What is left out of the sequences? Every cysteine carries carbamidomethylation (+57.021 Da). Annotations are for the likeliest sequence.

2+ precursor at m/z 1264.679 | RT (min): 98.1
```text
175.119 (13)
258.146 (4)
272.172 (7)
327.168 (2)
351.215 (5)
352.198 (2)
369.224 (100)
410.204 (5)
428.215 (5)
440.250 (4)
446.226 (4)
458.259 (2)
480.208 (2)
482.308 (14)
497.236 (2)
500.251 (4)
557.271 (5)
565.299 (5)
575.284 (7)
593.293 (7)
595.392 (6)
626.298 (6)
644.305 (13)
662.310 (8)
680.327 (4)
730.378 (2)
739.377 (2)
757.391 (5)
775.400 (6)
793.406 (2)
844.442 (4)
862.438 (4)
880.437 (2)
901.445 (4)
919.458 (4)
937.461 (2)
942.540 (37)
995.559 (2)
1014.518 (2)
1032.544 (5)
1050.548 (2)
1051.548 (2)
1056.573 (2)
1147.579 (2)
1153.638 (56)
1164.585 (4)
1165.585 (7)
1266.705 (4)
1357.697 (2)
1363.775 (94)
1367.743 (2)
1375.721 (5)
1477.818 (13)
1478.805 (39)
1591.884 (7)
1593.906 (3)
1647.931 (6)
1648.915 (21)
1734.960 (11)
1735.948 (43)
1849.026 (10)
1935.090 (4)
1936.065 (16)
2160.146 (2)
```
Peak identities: y1 = 175.12, internal SGL = 258.15, y2 = 272.17, y3-H2O = 351.22, y3-NH3 = 352.20, y3 = 369.22, b5 = 480.21, y4 = 482.31, a6 = 565.30, b6-H2O = 575.28, b6 = 593.29, y5 = 595.39, b7-H2O = 662.31, b7 = 680.33, b8-H2O = 775.40, b8 = 793.41, b9-H2O = 862.44, b9 = 880.44, b10-H2O = 919.46, b10 = 937.46, y8 = 942.54, b11-H2O = 1032.54, b11 = 1050.55, b11 isotope = 1051.55, y9 = 1056.57, y10 = 1153.64, b12 = 1165.59, y11 = 1266.71, b14-H2O = 1357.70, y12 = 1363.78, b14 = 1375.72, y13 = 1478.81, y14 = 1591.88, y15 = 1648.92, y16 = 1735.95, y17 = 1849.03, y18 = 1936.07, b21 = 2160.15
Peptide: FSTSGLSISGLN(deam)PLPNPSYLLPPR, probability 99%
Elemental formula: C116H182N28O35; Theoretical neutral mass: 2527.3322 Da; Intensity explained: 83%; Backbone bonds with an ion: 17 of 23; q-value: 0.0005; Source protein: Alpha-internexin (INA, Q16352); Taxon: Homo sapiens; Observed mass: 2527.343 Da

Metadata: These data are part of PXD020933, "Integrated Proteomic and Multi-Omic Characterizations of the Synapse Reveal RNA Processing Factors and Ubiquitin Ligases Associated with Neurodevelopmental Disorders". Species listed for the study: Homo sapiens and Mus musculus. The sample: strain: hiPSC-derived induced neurons; material: induced neurons; time: 3 weeks; extract: postsynaptic density fraction. Digestion of the proteins employed trypsin. Instrument and fragmentation method: Q Exactive, HCD.